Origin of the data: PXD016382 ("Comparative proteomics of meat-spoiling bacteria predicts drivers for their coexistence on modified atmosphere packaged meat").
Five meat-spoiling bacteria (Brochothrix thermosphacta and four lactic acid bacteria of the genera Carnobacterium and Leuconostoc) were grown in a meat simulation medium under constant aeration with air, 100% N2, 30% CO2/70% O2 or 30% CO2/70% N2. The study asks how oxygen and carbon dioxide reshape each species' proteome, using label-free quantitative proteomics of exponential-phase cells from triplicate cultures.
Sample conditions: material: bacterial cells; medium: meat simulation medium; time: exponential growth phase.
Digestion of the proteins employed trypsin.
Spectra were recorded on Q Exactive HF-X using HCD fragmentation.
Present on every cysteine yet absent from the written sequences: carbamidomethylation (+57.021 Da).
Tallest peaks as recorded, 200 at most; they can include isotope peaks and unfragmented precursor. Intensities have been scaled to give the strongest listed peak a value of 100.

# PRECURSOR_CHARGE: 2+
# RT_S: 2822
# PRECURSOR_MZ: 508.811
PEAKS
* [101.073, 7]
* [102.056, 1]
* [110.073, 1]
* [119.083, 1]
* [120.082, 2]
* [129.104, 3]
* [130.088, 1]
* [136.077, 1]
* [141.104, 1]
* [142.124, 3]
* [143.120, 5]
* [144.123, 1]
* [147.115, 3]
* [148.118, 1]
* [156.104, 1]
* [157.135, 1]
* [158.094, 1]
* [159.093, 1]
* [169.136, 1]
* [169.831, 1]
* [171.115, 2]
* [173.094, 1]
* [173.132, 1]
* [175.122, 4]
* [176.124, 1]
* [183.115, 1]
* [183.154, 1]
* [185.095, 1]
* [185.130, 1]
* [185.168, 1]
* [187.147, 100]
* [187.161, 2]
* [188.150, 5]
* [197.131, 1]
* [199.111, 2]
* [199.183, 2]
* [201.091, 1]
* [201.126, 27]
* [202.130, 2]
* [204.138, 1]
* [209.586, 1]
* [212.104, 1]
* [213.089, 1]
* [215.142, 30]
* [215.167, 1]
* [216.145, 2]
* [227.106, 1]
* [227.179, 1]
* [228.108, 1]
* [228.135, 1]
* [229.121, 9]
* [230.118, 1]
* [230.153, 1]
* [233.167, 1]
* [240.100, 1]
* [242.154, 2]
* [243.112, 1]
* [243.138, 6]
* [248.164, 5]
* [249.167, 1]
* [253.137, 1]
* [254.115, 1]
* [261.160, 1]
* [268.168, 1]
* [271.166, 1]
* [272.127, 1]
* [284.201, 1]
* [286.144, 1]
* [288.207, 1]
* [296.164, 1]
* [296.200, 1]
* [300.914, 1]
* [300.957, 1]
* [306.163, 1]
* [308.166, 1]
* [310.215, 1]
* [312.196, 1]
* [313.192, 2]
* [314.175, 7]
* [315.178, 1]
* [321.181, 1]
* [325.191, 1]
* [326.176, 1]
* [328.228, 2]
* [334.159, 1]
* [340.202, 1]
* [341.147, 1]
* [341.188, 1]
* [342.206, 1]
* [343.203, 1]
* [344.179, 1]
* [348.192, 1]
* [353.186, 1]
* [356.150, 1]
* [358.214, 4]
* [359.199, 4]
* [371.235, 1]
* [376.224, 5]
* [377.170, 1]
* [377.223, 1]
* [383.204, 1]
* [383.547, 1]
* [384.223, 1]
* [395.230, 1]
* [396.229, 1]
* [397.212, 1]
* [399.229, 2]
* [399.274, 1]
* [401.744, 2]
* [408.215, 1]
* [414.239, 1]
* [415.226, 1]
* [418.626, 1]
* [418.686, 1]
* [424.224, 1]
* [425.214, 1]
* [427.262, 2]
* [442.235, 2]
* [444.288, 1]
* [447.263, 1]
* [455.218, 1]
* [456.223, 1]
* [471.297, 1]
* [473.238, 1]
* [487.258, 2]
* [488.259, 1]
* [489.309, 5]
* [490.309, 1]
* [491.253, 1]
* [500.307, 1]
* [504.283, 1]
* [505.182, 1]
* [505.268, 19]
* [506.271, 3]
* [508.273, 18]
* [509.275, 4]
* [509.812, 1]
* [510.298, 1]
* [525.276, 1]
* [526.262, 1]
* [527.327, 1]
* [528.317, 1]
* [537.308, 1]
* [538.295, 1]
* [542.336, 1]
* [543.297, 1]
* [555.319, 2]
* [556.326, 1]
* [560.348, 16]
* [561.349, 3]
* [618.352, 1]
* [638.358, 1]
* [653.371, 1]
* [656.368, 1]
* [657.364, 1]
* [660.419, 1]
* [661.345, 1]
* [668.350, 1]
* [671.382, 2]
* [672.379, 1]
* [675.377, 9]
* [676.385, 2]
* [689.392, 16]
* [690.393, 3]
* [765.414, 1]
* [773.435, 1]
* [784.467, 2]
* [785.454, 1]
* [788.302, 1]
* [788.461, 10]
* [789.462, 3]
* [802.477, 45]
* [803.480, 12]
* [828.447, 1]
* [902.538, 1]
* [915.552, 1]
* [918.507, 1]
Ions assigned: 147.12 [y(1)]; 248.16 [y(2)]; 376.22 [y(3)]; 489.31 [y(4)]; 560.35 [y(5)]; 689.39 [y(6)]; 802.48 [y(7)]; 401.74 [y(7)(2+)]; 215.14 [b(2)]; 328.23 [b(3)]; 129.10 [y(1)-H2O]; 130.09 [y(1)-NH3]; 230.15 [y(2)-H2O]; 358.21 [y(3)-H2O]; 359.20 [y(3)-NH3]; 471.30 [y(4)-H2O]; 542.34 [y(5)-H2O]; 671.38 [y(6)-H2O]; 784.47 [y(7)-H2O]; 785.45 [y(7)-NH3]; 197.13 [b(2)-H2O]; 310.22 [b(3)-H2O]; 187.15 [a(2)]; 157.14 [internal AL-CO]; 173.09 [internal EA-CO]; 185.13 [internal AL]; 199.18 [internal IL-CO]; 201.09 [internal EA]; 212.10 [internal QT-H2O]; 227.18 [internal IL]; 230.12 [internal QT]; 242.15 [internal LQ]; 243.14 [internal LE]; 296.16 [internal LEA-H2O]; 313.19 [internal ALQ]; 314.18 [internal LEA]; 325.19 [internal LQT-H2O]; 343.20 [internal LQT]; 414.24 [internal ALQT]; 427.26 [internal ILEA]; 442.24 [internal EALQ]; 101.07 [imm(Q)]; 102.06 [imm(E)]; 148.12 [y(1) M+1]; 188.15 [a(2) M+1]; 216.15 [b(2) M+1]; 249.17 [y(2) M+1]; 315.18 [internal LEA M+1]; 377.22 [y(3) M+1]; 490.31 [y(4) M+1]; 561.35 [y(5) M+1]; 672.38 [y(6)-H2O M+1]; 690.39 [y(6) M+1]; 803.48 [y(7) M+1]
Sequence: TILEALQTK, confident
Molecular formula: C45H81N11O15
Intensity explained: 63%
Neutral mass: 1015.607 Da
Residues whose order the peaks leave open: T1-I2
Another precursor seems to contribute: DILGIPSSSK [z=2] - 229.12 [b(2)]; 321.18 [y(3)]; 342.21 [b(3)]; 399.23 [b(4)]; 408.22 [y(4)]; 505.27 [y(5)]; 618.35 [y(6)]; 675.38 [y(7)]; 788.46 [y(8)]